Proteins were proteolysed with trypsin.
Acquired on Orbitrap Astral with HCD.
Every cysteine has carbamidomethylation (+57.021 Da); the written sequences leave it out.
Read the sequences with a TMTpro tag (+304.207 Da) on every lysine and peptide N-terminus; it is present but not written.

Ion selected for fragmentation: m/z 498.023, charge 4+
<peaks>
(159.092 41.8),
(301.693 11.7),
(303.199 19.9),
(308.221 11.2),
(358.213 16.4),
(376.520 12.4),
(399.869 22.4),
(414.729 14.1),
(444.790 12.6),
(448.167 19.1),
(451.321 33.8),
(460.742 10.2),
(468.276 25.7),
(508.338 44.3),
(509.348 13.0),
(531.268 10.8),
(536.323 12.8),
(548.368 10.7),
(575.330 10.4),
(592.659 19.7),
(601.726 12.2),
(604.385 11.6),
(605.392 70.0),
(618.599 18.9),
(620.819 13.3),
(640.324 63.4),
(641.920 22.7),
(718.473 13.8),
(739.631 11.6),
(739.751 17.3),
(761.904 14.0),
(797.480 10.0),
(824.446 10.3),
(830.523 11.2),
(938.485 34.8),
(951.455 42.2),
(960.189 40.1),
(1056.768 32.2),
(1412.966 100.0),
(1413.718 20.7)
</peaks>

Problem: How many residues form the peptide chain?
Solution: The peptide has 12 residues.

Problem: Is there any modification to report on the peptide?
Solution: Yes. Modification list: oxidation on M8.

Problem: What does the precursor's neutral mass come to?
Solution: The value is 1988.063 Da, the product of (m/z − 1.00728) and 4.

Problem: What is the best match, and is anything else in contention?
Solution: YGDLANWM[Oxidation]IPGK
Chance of being right: 0.99

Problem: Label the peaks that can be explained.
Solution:
  451.321 y1
  508.338 y2
  605.392 y3
  303.199 y3²⁺
  718.473 y4
  468.276 b1
  640.324 b3
  824.446 b5
  938.485 b6
  159.092 Imm-W

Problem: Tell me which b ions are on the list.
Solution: b1, b3, b5 and b6.